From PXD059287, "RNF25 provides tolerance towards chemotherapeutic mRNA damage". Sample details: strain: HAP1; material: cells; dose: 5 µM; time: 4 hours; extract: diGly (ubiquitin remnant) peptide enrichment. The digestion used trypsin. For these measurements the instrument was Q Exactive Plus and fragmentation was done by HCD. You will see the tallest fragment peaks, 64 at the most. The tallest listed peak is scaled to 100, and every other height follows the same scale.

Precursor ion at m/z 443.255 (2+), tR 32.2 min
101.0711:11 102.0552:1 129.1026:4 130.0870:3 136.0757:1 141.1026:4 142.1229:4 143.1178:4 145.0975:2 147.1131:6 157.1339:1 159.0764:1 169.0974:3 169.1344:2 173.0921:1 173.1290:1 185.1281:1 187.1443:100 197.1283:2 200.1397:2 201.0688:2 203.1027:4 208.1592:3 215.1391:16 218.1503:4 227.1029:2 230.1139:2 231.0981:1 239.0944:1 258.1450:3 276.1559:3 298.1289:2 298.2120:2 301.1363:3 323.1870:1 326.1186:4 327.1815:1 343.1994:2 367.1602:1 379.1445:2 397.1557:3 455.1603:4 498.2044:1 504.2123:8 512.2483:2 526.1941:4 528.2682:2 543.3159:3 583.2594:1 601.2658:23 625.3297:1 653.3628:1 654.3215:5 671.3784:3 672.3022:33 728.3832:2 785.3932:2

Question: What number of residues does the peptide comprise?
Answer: 8 residues.

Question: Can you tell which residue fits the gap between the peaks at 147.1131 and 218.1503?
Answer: The peaks are 71.0372 apart, matching alanine (A) with residue mass 71.0371.

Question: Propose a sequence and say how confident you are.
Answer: TIQVPEAK - 95%

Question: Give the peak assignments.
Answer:
101.0711	imm. Q
102.0552	imm. E
129.1026	y1-H2O
130.0870	y1-NH3
147.1131	y1
187.1443	a2
197.1283	b2-H2O
200.1397	y2-H2O
215.1391	b2
218.1503	y2
227.1029	int PE
327.1815	y6-H2O++
343.1994	b3
543.3159	y5
653.3628	y6-H2O
671.3784	y6

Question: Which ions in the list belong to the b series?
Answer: b2 and b3.

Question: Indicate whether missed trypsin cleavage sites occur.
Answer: No, none.

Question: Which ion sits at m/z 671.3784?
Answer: The peak at m/z 671.3784 belongs to y6, i.e. the last 6 residues (QVPEAK), charge 1+.